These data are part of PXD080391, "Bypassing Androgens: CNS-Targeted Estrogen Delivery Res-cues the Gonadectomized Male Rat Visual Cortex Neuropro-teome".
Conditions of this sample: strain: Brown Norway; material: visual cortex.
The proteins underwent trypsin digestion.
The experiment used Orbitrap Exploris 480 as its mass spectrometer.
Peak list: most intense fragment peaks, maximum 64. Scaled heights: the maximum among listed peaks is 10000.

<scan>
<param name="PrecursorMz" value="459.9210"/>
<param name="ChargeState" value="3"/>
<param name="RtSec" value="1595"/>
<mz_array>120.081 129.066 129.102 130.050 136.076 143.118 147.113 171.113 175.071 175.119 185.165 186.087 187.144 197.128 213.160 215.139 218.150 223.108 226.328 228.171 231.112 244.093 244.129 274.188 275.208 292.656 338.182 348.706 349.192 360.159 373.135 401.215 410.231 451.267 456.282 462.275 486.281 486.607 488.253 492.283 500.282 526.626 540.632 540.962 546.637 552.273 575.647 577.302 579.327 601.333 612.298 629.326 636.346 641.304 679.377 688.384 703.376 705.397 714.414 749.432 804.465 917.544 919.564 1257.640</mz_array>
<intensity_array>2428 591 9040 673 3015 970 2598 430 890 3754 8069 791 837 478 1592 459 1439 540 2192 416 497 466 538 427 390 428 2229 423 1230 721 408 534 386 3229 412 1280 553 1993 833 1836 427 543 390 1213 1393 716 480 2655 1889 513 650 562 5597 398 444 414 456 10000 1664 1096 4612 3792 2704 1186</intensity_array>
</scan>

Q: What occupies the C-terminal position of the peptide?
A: Arginine, R.

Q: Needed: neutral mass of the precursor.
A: A neutral mass of 1376.741 Da follows from (m/z − 1.00728) × 3.

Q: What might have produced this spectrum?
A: KKNEELGQLYR - very high

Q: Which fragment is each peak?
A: b2++ 129.102; y5+ 636.346; y1+ 175.119; y3+ 451.267; immonium Y 136.076; y2+ 338.182; y4+ 579.327; y6+ 749.432; y9-H2O++ 552.273; b5-NH3+ 612.298; b5+ 629.326; a5+ 601.333; b4+ 500.282; internal NEE 373.135
Likely interfering peptide: IVKDLMAK [z=2] - y1+ 147.113; b2+ 213.160; y2+ 218.150; y3+ 349.192; b4+ 456.282; y4+ 462.275; y5+ 577.302; y6+ 705.397; y7+ 804.465